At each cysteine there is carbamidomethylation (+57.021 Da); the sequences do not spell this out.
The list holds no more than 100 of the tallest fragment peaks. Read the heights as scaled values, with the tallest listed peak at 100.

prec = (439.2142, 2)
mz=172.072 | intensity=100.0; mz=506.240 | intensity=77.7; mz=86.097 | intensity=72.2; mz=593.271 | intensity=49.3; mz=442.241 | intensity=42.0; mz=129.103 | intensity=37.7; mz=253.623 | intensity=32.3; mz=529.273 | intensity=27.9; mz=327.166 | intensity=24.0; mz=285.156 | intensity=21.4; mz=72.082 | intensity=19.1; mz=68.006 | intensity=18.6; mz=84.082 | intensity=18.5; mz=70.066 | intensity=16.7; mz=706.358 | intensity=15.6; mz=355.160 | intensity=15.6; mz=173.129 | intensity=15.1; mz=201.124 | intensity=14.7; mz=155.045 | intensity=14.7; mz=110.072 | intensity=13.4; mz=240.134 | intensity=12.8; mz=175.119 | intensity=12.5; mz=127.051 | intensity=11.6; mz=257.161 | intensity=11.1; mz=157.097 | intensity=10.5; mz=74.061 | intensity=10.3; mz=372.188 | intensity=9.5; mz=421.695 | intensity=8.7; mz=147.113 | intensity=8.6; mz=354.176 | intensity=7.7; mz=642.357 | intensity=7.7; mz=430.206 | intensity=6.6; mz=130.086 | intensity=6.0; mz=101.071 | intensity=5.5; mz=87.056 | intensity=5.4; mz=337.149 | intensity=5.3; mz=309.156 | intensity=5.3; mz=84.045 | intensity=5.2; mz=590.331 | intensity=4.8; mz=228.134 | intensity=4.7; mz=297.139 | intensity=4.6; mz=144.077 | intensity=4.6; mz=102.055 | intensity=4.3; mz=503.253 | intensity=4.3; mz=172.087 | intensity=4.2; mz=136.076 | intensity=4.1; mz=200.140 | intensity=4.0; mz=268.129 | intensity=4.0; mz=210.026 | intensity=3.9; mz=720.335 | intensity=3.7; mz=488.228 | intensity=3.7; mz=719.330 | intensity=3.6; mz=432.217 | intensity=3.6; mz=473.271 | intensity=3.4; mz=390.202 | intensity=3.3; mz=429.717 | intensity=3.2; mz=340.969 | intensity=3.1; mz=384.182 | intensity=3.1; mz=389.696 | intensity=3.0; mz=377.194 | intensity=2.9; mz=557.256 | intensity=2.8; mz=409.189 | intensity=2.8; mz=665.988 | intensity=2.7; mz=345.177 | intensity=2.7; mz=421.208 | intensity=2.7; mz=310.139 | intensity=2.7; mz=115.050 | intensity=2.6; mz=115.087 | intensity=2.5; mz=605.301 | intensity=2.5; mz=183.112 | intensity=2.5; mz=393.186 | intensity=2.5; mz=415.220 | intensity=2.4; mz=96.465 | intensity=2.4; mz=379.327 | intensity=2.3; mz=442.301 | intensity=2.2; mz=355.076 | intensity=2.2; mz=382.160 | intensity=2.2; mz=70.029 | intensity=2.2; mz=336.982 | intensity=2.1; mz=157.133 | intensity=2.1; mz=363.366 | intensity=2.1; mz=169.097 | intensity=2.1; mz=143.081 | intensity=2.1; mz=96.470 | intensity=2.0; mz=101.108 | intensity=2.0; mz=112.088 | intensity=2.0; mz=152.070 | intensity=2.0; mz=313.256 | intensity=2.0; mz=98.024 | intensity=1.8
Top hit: GNLSPSM[Oxidation]R (prob. 98%)
Modified residues: oxidation on M7 | Elemental formula: C34H60N12O13S | Mass error: +1.7 ppm | Intensity explained: 64% | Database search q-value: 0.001 | From protein: Citrate transport protein (WBGene00114954, A0A454XVN8) | Protein positions: 118-125
Peak assignments:
| m/z | ion |
|---|---|
| 70.07 | imm P |
| 86.10 | imm L/I |
| 87.06 | imm N |
| 112.09 | imm R-NH3 |
| 144.08 | a2 |
| 155.05 | b2-NH3 |
| 172.07 | b2 |
| 173.13 | internal-LS-CO |
| 175.12 | y1 |
| 183.11 | internal-LS-H2O |
| 200.14 | internal-NL-CO |
| 201.12 | internal-LS |
| 228.13 | internal-NL |
| 253.62 | y4 2+ |
| 257.16 | a3 |
| 268.13 | b3-NH3 |
| 285.16 | b3 |
| 297.14 | y5 2+ |
| 354.18 | b4-H2O |
| 355.16 | b4-NH3 |
| 372.19 | b4 |
| 409.19 | y3 |
| 430.21 | precursor-H2O 2+ |
| 442.24 | y4-CH4SO |
| 488.23 | y4-H2O |
| 506.24 | y4 |
| 529.27 | y5-CH4SO |
| 593.27 | y5 |
| 642.36 | y6-CH4SO |
| 706.36 | y6 |

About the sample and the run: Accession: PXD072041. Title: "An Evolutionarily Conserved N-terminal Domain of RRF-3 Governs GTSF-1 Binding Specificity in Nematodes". Species listed for the study: Caenorhabditis briggsae and Pristionchus pacificus. Conditions of this sample: material: whole animals (gravid adults); genotype: wild type; treatment: IgG control (rabbit IgG); time: adult; extract: immunoprecipitation. Proteins were digested with trypsin. Spectra from Q Exactive Plus, fragmentation method HCD.